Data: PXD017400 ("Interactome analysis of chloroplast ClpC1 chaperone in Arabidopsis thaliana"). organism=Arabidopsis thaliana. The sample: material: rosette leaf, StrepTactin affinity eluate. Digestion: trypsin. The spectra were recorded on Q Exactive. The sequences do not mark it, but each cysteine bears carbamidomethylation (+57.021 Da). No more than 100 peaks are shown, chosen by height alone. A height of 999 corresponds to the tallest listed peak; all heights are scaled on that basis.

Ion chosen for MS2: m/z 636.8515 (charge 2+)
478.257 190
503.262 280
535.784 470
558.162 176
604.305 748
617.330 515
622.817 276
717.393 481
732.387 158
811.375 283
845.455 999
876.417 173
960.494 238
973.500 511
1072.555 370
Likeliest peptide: SIVQQLTGSPSR [99%]
Mods: none
Theoretical neutral mass: 1271.6834 Da
Bond coverage: 6 of 11
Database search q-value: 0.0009
Order taken from the database: S1-I2, G8-R12
What each peak is:
* 503.262 = y5
* 604.305 = y6 +T
* 717.393 = y7 +L
* 845.455 = y8 +Q
* 973.500 = y9 +Q
* 1072.555 = y10 +V
* 478.257 = y9-H2O++